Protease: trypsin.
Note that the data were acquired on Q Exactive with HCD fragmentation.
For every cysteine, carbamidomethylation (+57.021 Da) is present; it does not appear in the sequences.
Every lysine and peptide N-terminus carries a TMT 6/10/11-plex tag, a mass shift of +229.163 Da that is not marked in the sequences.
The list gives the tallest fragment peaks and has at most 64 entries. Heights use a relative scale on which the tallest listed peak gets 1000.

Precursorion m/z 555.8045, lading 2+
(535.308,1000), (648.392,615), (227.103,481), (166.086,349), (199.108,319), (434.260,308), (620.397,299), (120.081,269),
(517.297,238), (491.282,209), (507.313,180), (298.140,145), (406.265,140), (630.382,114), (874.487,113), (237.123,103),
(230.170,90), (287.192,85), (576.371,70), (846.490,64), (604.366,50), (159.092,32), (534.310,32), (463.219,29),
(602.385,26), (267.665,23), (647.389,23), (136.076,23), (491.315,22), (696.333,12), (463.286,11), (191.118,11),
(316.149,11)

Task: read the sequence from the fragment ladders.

The precursor is at m/z 555.8045, its charge is 2+, and its neutral mass is 1109.594 Da.

With water plus a proton (19.018) as the starting point, the y ladder from the C-terminus reads:
y1 166.086: +147.068 = F
y2 237.123: +71.037 = A
y4 463.219: +226.096 = a gap that fits E + P (order open)
What remains between the final y ion and the whole peptide (MH+)? 647.38 = an unresolved gap

Starting from a proton (1.007), the b series reads from the N-terminus:
b1 287.192: +286.185 = G with the terminal +229.16
b2 434.260: +147.068 = F
b3 535.308: +101.048 = T
b4 648.392: +113.084 = L/I
b6 874.487: +226.095 = a gap that fits E + P (order open)
Last b -> MH+ - H2O (whole peptide): 218.10 = a gap that fits A + F (order open)

These steps get as far as GFTL{226.095}AF, leaving the gaps open. Leu and Ile weigh the same, so both are written L.

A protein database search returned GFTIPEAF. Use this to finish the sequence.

Gap 226.095 -> PE (226.095)
Whole peptide: calculated 1109.596 Da, measured 1109.594.

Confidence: secure
Peak assignments:
y1	166.086
y2	237.123
y4	463.219
b1	287.192
b2	434.260
b3	535.308
b4	648.392
b6	874.487
b3-18	517.297
b4-18	630.382
a2	406.265
a3	507.313
a4	620.397
a6	846.490
internal PE-28	199.108
internal PE	227.103
internal PEA	298.140
immonium F	120.081
tag ion	230.170